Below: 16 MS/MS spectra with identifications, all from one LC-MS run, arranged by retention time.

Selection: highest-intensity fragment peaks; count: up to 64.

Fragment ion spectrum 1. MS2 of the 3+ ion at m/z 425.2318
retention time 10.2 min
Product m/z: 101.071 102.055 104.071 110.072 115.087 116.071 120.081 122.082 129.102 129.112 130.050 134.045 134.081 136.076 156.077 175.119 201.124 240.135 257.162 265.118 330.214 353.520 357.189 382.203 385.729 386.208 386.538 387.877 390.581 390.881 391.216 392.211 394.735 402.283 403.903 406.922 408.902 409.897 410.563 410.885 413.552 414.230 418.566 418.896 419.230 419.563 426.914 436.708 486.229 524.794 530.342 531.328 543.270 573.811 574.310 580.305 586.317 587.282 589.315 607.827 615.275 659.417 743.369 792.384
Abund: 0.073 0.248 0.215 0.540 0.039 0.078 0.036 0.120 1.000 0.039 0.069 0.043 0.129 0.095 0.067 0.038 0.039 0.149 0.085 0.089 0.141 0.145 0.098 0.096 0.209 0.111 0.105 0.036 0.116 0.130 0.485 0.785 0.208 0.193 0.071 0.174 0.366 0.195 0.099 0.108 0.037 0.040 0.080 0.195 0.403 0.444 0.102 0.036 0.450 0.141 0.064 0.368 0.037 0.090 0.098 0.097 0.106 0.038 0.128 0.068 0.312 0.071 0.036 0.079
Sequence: REAEEKEKRV (confident, 99%)
Matched peaks: 102.055 -> immonium E, 129.112 -> a1, 257.162 -> y2-NH3, 330.214 -> y5++, 357.189 -> b3, 385.729 -> y6-H2O++, 394.735 -> y6++, 402.283 -> y3, 419.230 -> precursor-H2O+++, 419.563 -> precursor-NH3+++, 436.708 -> b7++, 486.229 -> b4, 531.328 -> y4, 587.282 -> a5, 615.275 -> b5, 659.417 -> y5, 743.369 -> b6

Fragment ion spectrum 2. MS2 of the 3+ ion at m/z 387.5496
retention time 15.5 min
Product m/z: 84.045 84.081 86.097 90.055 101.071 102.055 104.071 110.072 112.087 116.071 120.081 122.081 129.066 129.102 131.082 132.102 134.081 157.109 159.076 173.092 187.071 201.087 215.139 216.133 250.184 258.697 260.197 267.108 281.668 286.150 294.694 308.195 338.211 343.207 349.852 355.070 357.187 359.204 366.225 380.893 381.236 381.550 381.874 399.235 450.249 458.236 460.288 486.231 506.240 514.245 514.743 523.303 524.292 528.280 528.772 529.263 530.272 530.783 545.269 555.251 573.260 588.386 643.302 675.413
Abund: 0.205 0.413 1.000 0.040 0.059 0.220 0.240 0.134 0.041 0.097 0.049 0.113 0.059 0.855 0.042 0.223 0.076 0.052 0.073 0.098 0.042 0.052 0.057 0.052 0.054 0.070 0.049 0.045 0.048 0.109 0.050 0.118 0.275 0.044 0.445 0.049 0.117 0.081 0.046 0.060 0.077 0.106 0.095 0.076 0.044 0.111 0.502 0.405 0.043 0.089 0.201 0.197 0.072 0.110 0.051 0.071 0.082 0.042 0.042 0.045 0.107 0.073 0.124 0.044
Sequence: REAESKARTL (confident, 99%)
Matched peaks: 84.045 -> immonium E-H2O, 84.081 -> immonium K-NH3, 86.097 -> immonium L/I, 102.055 -> immonium E, 112.087 -> immonium R-NH3, 132.102 -> y1, 215.139 -> y2-H2O, 286.150 -> b2, 294.694 -> y5++, 338.211 -> y6++, 357.187 -> b3, 381.550 -> precursor-H2O+++, 381.874 -> precursor-NH3+++, 458.236 -> a4, 460.288 -> y4, 486.231 -> b4, 545.269 -> a5, 555.251 -> b5-H2O, 573.260 -> b5, 588.386 -> y5, 675.413 -> y6

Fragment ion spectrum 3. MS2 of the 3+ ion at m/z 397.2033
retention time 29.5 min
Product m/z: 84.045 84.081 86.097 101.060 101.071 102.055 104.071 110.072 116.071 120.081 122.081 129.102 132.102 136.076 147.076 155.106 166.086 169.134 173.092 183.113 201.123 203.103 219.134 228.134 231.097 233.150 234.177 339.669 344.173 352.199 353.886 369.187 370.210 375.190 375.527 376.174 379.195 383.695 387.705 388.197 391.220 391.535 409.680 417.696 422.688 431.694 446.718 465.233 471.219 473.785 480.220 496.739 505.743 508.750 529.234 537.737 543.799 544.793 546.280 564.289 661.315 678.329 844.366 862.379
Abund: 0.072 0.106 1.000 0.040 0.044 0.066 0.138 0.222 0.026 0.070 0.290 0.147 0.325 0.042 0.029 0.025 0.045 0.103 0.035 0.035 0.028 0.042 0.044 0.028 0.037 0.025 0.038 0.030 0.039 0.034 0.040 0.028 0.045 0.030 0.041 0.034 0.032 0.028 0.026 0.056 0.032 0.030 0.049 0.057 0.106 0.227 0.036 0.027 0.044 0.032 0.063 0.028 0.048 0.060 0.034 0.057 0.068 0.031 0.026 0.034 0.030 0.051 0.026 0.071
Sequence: TEQHHTQPVL (fairly confident, 90%)
Matched peaks: 84.045 -> immonium E-H2O, 86.097 -> immonium L/I, 101.071 -> immonium Q, 102.055 -> immonium E, 110.072 -> immonium H, 132.102 -> y1, 203.103 -> a2, 231.097 -> b2, 376.174 -> int HHT, 422.688 -> b7-H2O++, 431.694 -> b7++, 471.219 -> b8-H2O++, 480.220 -> b8++, 844.366 -> b7-H2O, 862.379 -> b7

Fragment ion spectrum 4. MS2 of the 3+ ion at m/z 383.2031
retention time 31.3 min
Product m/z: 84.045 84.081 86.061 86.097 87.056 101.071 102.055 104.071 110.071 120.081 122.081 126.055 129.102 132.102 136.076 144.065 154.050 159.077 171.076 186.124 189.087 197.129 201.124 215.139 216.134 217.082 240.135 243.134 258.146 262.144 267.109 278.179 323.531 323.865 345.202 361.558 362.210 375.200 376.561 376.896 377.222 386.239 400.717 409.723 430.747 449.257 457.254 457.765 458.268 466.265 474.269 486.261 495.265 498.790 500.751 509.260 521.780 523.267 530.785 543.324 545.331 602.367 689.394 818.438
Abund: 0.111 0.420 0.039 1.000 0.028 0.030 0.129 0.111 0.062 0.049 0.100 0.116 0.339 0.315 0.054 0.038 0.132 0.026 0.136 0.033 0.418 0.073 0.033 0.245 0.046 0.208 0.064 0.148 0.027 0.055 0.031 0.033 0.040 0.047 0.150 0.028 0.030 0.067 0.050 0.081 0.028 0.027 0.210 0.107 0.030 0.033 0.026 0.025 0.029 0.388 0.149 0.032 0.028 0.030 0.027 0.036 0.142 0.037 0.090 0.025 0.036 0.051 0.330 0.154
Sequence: SEIESKVREA (confident, 99%)
Matched peaks: 84.045 -> immonium E-H2O, 84.081 -> immonium K-NH3, 86.097 -> immonium L/I, 102.055 -> immonium E, 189.087 -> a2, 215.139 -> int EI-CO, 216.134 -> int SK, 217.082 -> b2, 243.134 -> int EI, 345.202 -> y6++, 375.200 -> y3, 400.717 -> y7-H2O++, 409.723 -> y7++, 457.254 -> y8-H2O++, 466.265 -> y8++, 474.269 -> y4, 521.780 -> y9-H2O++, 530.785 -> y9++, 602.367 -> y5, 689.394 -> y6, 818.438 -> y7

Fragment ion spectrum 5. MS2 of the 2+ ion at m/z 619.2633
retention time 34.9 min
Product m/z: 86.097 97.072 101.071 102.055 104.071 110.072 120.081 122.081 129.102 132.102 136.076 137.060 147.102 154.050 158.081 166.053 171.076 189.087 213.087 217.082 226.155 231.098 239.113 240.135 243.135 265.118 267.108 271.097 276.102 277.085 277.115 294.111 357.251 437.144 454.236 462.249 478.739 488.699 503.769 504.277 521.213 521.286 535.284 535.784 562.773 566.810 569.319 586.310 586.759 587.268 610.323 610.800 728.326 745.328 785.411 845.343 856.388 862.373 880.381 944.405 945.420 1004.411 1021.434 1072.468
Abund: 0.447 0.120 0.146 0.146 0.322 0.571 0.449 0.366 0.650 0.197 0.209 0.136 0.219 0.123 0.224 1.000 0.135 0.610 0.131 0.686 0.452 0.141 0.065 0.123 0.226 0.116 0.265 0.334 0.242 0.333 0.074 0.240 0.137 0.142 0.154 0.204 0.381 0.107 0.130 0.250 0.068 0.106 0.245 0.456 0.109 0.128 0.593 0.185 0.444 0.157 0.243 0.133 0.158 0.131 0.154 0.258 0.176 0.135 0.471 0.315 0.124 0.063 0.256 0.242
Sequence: SEFETHNVQM[Oxidation] (confident, 99%)
Matched peaks: 101.071 -> immonium Q, 102.055 -> immonium E, 110.072 -> immonium H, 120.081 -> immonium F, 166.053 -> y1, 189.087 -> a2, 217.082 -> b2, 276.102 -> y2-H2O, 277.085 -> y2-NH3, 294.111 -> y2, 745.328 -> y6, 845.343 -> b7, 944.405 -> b8, 1004.411 -> y8-NH3, 1021.434 -> y8, 1072.468 -> b9

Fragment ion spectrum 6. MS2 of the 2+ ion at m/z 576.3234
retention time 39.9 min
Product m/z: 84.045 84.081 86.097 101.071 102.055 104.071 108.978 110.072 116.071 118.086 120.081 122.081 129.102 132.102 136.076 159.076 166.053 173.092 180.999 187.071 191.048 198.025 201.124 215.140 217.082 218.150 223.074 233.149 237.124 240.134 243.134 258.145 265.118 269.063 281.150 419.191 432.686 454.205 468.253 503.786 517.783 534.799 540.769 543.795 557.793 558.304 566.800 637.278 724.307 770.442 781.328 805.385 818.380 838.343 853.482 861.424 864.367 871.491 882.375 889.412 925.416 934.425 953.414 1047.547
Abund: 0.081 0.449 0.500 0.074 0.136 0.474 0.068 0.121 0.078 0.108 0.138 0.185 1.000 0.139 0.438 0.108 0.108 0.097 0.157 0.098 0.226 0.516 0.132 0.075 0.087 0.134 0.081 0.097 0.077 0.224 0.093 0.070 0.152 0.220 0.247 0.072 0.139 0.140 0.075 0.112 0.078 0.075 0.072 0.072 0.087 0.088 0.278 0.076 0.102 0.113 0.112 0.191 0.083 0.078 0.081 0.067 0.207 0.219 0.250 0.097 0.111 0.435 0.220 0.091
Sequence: KEKVGEVTYV (fairly confident, 90%)
Matched peaks: 84.045 -> immonium E-H2O, 84.081 -> immonium K-NH3, 102.055 -> immonium E, 118.086 -> y1, 136.076 -> immonium Y, 240.134 -> b2-H2O, 258.145 -> b2, 281.150 -> y2, 517.783 -> b9++, 770.442 -> b7, 853.482 -> b8-H2O, 871.491 -> b8

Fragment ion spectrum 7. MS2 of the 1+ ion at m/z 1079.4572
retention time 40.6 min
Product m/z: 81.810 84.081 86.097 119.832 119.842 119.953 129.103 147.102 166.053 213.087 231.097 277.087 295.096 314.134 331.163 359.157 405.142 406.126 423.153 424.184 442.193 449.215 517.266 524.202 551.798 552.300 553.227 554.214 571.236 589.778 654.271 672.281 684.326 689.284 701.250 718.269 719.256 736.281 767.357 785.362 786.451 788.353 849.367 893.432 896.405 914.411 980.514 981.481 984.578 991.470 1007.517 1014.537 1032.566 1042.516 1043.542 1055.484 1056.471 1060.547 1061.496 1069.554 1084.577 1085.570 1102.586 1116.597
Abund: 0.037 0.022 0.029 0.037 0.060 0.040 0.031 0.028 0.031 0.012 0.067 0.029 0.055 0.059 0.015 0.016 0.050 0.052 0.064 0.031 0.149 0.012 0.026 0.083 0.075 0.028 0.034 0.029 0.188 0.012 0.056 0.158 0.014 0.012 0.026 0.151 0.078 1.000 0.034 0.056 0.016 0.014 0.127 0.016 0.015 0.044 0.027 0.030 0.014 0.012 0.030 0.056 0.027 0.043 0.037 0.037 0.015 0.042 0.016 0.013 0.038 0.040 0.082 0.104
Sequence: TEIPDTQEM[Oxidation] (confident, 99%)
Matched peaks: 86.097 -> immonium L/I, 166.053 -> y1, 213.087 -> int PD, 231.097 -> b2, 277.087 -> y2-H2O, 295.096 -> y2, 314.134 -> int PDT, 359.157 -> y3-CH4SO, 405.142 -> y3-H2O, 423.153 -> y3, 442.193 -> int PDTQ, 524.202 -> y4, 571.236 -> int PDTQE, 672.281 -> y6-CH4SO, 718.269 -> y6-H2O, 719.256 -> y6-NH3, 736.281 -> y6, 767.357 -> b7-H2O, 785.362 -> b7, 849.367 -> y7, 896.405 -> b8-H2O, 914.411 -> b8

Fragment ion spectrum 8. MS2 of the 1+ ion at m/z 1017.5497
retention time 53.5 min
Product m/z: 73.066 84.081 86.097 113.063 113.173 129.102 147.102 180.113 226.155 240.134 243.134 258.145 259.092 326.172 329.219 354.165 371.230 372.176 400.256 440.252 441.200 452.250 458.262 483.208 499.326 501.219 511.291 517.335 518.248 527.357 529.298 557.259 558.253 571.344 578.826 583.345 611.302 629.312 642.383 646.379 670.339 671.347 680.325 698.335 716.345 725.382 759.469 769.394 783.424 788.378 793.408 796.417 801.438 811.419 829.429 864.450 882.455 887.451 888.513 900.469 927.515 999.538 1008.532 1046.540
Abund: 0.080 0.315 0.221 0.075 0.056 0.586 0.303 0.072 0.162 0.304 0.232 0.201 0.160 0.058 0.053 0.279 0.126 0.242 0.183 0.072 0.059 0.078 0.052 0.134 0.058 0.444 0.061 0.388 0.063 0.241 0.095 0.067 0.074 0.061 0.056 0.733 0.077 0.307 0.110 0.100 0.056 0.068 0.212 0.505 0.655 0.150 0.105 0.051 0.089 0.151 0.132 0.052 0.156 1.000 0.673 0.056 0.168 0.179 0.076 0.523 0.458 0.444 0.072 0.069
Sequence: EELEKSIAV (confident, 99%)
Matched peaks: 84.081 -> immonium K-NH3, 86.097 -> immonium L/I, 240.134 -> int EK-H2O, 243.134 -> int EL, 258.145 -> int EK, 259.092 -> b2, 329.219 -> int KSI, 371.230 -> y4-H2O, 372.176 -> b3, 400.256 -> int KSIA, 458.262 -> int LEKS, 483.208 -> b4-H2O, 499.326 -> y5-H2O, 501.219 -> b4, 517.335 -> y5, 611.302 -> b5-H2O, 629.312 -> b5, 646.379 -> y6, 698.335 -> b6-H2O, 716.345 -> b6, 759.469 -> y7, 801.438 -> a7, 811.419 -> b7-H2O, 829.429 -> b7, 882.455 -> b8-H2O, 888.513 -> y8, 900.469 -> b8, 999.538 -> precursor-H2O

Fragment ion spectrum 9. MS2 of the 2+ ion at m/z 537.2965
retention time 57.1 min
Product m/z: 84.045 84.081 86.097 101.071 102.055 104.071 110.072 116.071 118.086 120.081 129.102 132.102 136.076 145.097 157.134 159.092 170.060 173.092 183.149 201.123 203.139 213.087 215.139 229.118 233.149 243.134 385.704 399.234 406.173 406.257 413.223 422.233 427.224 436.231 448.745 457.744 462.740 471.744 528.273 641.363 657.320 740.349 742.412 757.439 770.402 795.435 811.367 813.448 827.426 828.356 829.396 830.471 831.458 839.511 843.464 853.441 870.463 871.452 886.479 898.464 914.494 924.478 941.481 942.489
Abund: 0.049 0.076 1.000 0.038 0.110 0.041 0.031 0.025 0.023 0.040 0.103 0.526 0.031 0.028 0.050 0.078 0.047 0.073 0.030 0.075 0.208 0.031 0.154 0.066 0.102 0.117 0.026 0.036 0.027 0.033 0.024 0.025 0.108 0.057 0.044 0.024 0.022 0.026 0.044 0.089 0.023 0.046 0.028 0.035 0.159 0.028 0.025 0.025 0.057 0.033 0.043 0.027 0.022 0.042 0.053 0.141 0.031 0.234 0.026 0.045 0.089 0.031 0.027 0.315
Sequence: LERIEETAL (confident, 99%)
Matched peaks: 84.045 -> immonium E-H2O, 86.097 -> immonium L/I, 102.055 -> immonium E, 132.102 -> y1, 145.097 -> int TA-CO, 173.092 -> int TA, 203.139 -> y2, 215.139 -> a2, 243.134 -> b2, 385.704 -> b6++, 399.234 -> b3, 427.224 -> b7-H2O++, 436.231 -> b7++, 462.740 -> b8-H2O++, 471.744 -> b8++, 641.363 -> b5, 742.412 -> a6, 770.402 -> b6, 813.448 -> y7-H2O, 831.458 -> y7, 853.441 -> b7-H2O, 871.452 -> b7, 914.494 -> a8, 924.478 -> b8-H2O, 942.489 -> b8

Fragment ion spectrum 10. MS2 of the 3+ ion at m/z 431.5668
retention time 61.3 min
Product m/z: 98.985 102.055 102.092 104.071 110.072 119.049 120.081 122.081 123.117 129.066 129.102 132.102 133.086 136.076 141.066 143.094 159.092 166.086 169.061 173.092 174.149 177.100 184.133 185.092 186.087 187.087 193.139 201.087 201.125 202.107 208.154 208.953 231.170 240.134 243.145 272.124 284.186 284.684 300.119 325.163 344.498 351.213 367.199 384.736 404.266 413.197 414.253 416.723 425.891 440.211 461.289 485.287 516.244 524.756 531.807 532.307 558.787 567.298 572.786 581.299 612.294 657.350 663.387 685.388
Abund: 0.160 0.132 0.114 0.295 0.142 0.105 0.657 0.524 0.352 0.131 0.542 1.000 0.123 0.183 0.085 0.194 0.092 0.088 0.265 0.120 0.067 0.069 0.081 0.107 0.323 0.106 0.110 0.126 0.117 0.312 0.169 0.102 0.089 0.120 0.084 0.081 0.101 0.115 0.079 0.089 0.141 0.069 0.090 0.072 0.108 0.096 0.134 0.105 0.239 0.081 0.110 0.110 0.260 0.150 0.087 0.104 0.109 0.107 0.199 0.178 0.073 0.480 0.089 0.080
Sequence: KEKEDFRDLI (fairly confident, 90%)
Matched peaks: 102.055 -> immonium E, 120.081 -> immonium F, 132.102 -> y1, 240.134 -> b2-H2O, 425.891 -> precursor-NH3+++, 516.244 -> b8-NH3++, 524.756 -> b8++, 572.786 -> b9-NH3++, 581.299 -> b9++, 612.294 -> b5-H2O, 663.387 -> y5

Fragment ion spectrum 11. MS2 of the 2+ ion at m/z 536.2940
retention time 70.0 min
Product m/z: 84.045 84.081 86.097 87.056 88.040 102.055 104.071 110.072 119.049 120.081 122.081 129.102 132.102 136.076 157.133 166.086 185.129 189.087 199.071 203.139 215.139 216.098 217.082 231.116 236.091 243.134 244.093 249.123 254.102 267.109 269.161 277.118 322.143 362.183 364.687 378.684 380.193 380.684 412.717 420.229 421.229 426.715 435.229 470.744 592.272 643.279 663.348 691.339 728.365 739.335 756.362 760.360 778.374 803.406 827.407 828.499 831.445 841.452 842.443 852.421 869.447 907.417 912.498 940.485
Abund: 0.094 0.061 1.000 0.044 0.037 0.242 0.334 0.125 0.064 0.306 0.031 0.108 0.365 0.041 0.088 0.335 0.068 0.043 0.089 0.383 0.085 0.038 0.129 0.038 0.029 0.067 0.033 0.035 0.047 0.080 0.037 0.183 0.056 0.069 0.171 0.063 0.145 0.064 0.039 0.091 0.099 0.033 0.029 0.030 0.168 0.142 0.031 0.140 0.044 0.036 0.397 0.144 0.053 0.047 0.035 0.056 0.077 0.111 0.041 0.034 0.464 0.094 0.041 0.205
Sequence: NEQRDILAL (confident, 99%)
Matched peaks: 84.045 -> immonium E-H2O, 86.097 -> immonium L/I, 87.056 -> a1, 88.040 -> immonium D, 102.055 -> immonium E, 132.102 -> y1, 185.129 -> y2-H2O, 203.139 -> y2, 216.098 -> a2, 244.093 -> b2, 322.143 -> b5++, 378.684 -> b6++, 426.715 -> b7-NH3++, 435.229 -> b7++, 470.744 -> b8++, 643.279 -> b5, 728.365 -> a6, 739.335 -> b6-NH3, 756.362 -> b6, 828.499 -> y7, 841.452 -> a7, 852.421 -> b7-NH3, 869.447 -> b7, 940.485 -> b8
Probably co-isolated: HELPDVSEF/2 at m/z 536.75, with 166.086 -> y1, 267.109 -> b2, 380.193 -> b3, 592.272 -> b5, 691.339 -> b6, 778.374 -> b7, 907.417 -> b8

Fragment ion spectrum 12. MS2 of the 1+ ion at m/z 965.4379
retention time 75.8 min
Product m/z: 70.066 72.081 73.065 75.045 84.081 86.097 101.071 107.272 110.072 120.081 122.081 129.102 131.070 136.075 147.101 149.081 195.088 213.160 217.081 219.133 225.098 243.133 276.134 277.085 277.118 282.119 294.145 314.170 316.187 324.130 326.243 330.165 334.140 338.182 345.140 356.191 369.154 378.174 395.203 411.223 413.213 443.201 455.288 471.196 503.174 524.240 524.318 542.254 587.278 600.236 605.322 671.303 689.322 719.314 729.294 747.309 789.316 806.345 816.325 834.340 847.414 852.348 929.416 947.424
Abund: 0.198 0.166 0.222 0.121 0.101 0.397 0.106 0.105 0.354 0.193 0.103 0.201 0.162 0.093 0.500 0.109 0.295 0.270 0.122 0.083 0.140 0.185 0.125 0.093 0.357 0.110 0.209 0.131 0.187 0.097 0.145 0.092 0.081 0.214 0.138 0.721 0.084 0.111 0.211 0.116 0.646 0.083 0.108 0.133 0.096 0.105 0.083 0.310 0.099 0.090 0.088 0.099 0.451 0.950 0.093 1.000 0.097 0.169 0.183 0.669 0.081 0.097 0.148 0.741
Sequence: FEFEGHSL (confident, 99%)
Matched peaks: 86.097 -> immonium L/I, 110.072 -> immonium H, 120.081 -> immonium F, 195.088 -> int GH, 219.133 -> y2, 225.098 -> int HS, 277.118 -> b2, 282.119 -> int GHS, 324.130 -> int EGH, 334.140 -> int FEG, 338.182 -> y3-H2O, 356.191 -> y3, 395.203 -> y4-H2O, 413.213 -> y4, 471.196 -> int FEGH, 524.240 -> y5-H2O, 542.254 -> y5, 689.322 -> y6, 719.314 -> a6, 729.294 -> b6-H2O, 747.309 -> b6, 806.345 -> a7, 816.325 -> b7-H2O, 834.340 -> b7, 947.424 -> precursor-H2O

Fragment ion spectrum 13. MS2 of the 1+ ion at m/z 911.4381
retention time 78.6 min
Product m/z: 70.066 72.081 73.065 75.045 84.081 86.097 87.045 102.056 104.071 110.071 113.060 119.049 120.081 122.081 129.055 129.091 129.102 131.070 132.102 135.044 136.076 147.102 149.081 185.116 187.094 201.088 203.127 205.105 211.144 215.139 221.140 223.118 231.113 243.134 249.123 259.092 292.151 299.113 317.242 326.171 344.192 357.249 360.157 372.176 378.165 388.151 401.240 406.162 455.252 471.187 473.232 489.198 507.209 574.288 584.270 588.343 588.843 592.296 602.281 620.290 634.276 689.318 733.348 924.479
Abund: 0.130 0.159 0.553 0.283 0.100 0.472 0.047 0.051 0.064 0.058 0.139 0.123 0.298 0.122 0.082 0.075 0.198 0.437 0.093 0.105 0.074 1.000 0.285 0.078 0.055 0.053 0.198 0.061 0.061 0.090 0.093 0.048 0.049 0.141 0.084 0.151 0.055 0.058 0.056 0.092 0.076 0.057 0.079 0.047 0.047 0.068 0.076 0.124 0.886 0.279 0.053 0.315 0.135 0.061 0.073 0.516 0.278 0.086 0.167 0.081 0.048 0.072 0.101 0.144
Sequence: EEFTLSSV (confident, 99%)
Matched peaks: 72.081 -> immonium V, 86.097 -> immonium L/I, 102.056 -> a1, 120.081 -> immonium F, 259.092 -> b2, 292.151 -> y3, 378.165 -> a3, 406.162 -> b3, 489.198 -> b4-H2O, 507.209 -> b4, 592.296 -> a5, 602.281 -> b5-H2O, 620.290 -> b5, 689.318 -> b6-H2O

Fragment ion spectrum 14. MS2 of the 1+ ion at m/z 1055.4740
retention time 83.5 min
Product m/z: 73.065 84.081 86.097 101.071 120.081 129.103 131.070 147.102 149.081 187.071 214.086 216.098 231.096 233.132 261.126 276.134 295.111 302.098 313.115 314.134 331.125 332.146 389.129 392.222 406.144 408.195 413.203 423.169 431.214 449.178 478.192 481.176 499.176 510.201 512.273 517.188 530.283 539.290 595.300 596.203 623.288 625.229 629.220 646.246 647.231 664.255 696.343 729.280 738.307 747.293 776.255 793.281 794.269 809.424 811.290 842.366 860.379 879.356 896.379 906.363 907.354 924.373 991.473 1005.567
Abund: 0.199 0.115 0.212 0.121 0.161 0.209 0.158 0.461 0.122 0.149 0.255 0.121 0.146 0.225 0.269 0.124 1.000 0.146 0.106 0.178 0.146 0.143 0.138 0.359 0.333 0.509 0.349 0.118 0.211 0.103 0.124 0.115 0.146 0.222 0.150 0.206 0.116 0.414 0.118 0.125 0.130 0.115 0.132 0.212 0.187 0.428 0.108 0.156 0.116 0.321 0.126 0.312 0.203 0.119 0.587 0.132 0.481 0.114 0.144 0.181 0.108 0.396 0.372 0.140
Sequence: GEDSQFM[Oxidation]IL (confident, 99%)
Matched peaks: 86.097 -> immonium L/I, 101.071 -> immonium Q, 120.081 -> immonium F, 187.071 -> b2, 302.098 -> b3, 313.115 -> int DSQ-H2O, 331.125 -> int DSQ, 389.129 -> b4, 392.222 -> y3, 408.195 -> int FM[Oxidation]I, 423.169 -> int QFM[Oxidation], 478.192 -> int DSQF, 499.176 -> b5-H2O, 510.201 -> int SQFM[Oxidation], 517.188 -> b5, 539.290 -> y4, 646.246 -> b6-H2O, 647.231 -> b6-NH3, 664.255 -> b6, 747.293 -> b7-CH4SO, 793.281 -> b7-H2O, 794.269 -> b7-NH3, 811.290 -> b7, 860.379 -> b8-CH4SO, 896.379 -> a8, 906.363 -> b8-H2O, 907.354 -> b8-NH3, 924.373 -> b8, 991.473 -> precursor-CH4SO

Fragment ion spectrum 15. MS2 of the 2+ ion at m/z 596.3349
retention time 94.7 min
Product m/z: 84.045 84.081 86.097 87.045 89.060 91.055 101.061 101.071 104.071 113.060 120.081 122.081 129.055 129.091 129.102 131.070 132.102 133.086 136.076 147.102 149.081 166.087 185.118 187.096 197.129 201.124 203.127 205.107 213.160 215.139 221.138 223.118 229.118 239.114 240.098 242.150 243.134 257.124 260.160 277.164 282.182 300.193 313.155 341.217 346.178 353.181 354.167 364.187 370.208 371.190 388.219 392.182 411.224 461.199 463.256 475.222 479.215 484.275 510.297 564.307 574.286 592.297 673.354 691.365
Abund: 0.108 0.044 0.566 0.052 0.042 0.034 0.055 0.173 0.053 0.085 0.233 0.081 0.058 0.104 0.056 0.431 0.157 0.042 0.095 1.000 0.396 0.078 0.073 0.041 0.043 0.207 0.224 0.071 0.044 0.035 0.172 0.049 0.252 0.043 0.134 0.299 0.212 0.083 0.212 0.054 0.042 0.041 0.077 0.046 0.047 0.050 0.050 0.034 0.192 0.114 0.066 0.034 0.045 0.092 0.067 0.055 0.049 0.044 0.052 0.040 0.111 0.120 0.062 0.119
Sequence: VEYSIVIQQL (confident, 99%)
Matched peaks: 84.045 -> immonium E-H2O, 86.097 -> immonium L/I, 101.071 -> immonium Q, 132.102 -> y1, 136.076 -> immonium Y, 201.124 -> a2, 229.118 -> b2, 242.150 -> y2-H2O, 243.134 -> y2-NH3, 260.160 -> y2, 282.182 -> int SIV-H2O, 300.193 -> int SIV, 341.217 -> int VIQ, 364.187 -> a3, 370.208 -> y3-H2O, 371.190 -> y3-NH3, 388.219 -> y3, 392.182 -> b3, 461.199 -> b4-H2O, 463.256 -> int YSIV, 479.215 -> b4, 484.275 -> y4-NH3, 564.307 -> a5, 574.286 -> b5-H2O, 592.297 -> b5, 673.354 -> b6-H2O, 691.365 -> b6

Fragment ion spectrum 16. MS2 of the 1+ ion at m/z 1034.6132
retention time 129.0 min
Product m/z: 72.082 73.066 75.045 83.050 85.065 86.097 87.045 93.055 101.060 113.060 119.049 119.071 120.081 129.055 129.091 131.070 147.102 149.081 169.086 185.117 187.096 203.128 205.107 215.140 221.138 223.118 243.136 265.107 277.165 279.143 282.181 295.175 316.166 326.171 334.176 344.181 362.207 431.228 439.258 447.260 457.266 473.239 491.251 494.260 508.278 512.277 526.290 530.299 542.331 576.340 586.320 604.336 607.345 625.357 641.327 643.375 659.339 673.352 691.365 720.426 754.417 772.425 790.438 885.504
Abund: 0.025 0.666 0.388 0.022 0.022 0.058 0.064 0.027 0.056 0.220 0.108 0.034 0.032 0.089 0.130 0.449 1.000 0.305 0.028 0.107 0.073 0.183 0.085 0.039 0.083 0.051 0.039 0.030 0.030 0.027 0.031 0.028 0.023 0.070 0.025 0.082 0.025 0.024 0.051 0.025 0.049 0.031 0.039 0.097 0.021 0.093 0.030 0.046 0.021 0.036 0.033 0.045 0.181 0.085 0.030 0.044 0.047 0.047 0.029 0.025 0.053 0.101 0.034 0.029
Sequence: LETLFSVLL (fairly confident, 90%)
Matched peaks: 72.082 -> immonium V, 86.097 -> immonium L/I, 120.081 -> immonium F, 215.140 -> a2, 243.136 -> b2, 344.181 -> b3, 439.258 -> b4-H2O, 457.266 -> b4, 576.340 -> a5, 586.320 -> b5-H2O, 604.336 -> b5, 673.352 -> b6-H2O, 691.365 -> b6, 772.425 -> b7-H2O, 790.438 -> b7, 885.504 -> b8-H2O

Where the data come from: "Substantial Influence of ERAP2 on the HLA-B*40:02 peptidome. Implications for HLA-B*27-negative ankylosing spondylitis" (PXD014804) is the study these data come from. The sample is from Homo sapiens. Conditions of this sample: strain: HMy2.C1R transfected with HLA-B*40:02; material: B lymphoblastoid cells; extract: HLA class I-bound peptides (W6/32 immunoaffinity, acid elution). Measurement was carried out with no protease digestion. Fragment spectra were generated by HCD and measured on Q Exactive.